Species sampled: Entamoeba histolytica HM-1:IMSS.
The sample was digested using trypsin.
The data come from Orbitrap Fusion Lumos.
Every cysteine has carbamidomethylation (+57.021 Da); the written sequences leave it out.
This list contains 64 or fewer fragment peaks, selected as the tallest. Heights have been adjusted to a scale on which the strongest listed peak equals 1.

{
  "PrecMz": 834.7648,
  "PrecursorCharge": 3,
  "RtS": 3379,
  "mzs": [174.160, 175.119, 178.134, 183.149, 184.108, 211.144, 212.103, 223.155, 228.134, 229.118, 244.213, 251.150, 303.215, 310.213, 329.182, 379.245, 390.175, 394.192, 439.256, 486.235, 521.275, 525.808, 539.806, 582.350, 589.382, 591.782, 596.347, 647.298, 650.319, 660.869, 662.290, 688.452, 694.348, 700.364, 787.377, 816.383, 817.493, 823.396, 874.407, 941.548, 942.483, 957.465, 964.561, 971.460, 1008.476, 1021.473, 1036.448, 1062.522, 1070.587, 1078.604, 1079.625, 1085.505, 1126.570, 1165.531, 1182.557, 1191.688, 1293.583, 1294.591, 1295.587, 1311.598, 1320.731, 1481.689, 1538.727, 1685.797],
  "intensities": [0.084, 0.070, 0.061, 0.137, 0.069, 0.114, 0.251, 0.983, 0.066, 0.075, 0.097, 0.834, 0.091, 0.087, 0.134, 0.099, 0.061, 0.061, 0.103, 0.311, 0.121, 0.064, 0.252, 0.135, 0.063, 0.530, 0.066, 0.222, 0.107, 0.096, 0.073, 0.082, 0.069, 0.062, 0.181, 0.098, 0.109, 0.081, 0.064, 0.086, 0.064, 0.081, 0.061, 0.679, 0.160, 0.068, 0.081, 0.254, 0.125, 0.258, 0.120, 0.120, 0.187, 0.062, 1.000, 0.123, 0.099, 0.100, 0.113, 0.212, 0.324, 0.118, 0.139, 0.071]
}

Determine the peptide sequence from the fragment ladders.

Taking the precursor at m/z 834.7648 with its charge of 3+, we get a neutral mass of 2501.273 Da.

From a start of water plus a proton (19.018), the y ions read from the C-terminal end:
y? 521.275: +502.257 = residues not identified by this step
y? 650.319: +129.044 = E
y? 787.377: +137.058 = H
y? 874.407: +87.030 = S
y? 971.460: +97.053 = P
y? 1085.505: +114.045 = N
y? 1182.557: +97.052 = P
y? 1311.598: +129.041 = E
y? 1538.727: +227.129 = a gap, perhaps A + R, or L/I + N, or Q + V
y? 1685.797: +147.070 = F
Gap between the last y ion and the whole peptide (MH+): 816.48 = residues not identified by this step

b ions: N-terminus first, starting mass one proton (1.007):
b2 251.150: +250.143 = a gap, perhaps H + L/I
b3 379.245: +128.095 = K
b5 589.382: +210.137 = a gap, perhaps L/I + P
b6 688.452: +99.070 = V
b7 817.493: +129.041 = E
b8 964.561: +147.068 = F
b? 1078.604: +114.043 = perhaps N, or G + G
b? 1191.688: +113.084 = L/I
b? 1320.731: +129.043 = E

Together the steps give {250.143}K{210.137}VEF{114.043}LEPNPSHE{502.257}, with each open stretch written as its mass. L is written for L/I.

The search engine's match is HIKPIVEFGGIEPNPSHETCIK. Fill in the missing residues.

250.143 Da is HI, whose residues add up to 250.143.
210.137 Da is PI, whose residues add up to 210.137.
114.043 Da is GG, whose residues add up to 114.043.
502.257 Da is TC(cam)IK, whose residues add up to 502.257.
Peptide mass: 2501.274 Da (calculated).

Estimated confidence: 0.99
Peak labels:
ion	m/z
y4	521.275
y5	650.319
y6	787.377
y6 2+	394.192
y7	874.407
y8	971.460
y8 2+	486.235
y9	1085.505
y10	1182.557
y10 2+	591.782
y11	1311.598
y14	1538.727
y15	1685.797
y17 2+	957.465
y19 2+	1062.522
y20 2+	1126.570
b2	251.150
b3	379.245
b5	589.382
b6	688.452
b7	817.493
b8	964.561
b10	1078.604
b10 2+	539.806
b11	1191.688
b11 2+	596.347
b12	1320.731
b12 2+	660.869
y10-NH3	1165.531
y11-H2O	1293.583
y11-H2O 2+	647.298
a2	223.155
internal PI-CO	183.149
internal PN-CO	184.108
internal PI	211.144
internal PN	212.103
internal GGI	228.134
internal VE	229.118
internal PIV	310.213
internal PIVE	439.256
internal PNPSHE	662.290
y11-H2O isotope	1294.591
y11-H2O 2nd isotope	1295.587